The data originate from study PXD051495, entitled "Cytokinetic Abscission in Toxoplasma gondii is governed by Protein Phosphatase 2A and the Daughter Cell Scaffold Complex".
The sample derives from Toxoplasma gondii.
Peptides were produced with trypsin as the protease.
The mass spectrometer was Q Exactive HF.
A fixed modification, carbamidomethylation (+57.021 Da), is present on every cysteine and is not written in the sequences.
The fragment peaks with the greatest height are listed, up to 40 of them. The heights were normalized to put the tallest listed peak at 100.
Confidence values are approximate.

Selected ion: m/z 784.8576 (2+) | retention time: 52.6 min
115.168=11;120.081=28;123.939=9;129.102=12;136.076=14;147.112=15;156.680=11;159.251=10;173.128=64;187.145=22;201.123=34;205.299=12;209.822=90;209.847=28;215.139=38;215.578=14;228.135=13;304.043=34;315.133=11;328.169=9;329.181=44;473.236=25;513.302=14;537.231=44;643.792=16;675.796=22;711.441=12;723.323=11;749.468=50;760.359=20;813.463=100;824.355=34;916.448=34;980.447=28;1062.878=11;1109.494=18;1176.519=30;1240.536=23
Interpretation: SIQMEGVTWGEGM(+15.99)K
Confidence in the match: 0.99
PTMs: oxidation on M13
Chemical formula: C66H105N17O23S2
Error: -0.3 ppm
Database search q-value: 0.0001
Protein's organism: Toxoplasma gondii
Observed mass: 1567.701 Da
Order not fixed by the main ion series: S1-I2, G6-V7, T8-W9, G10-M13
Annotation: 147.112 y1, 537.231 y5, 824.355 y7, 980.447 y9, 1109.494 y10, 1240.536 y11, 201.123 b2, 329.181 b3, 129.102 y1-H2O, 473.236 y5-CH4SO, 760.359 y7-CH4SO, 916.448 y9-CH4SO, 675.796 y12-H2O++, 173.128 a2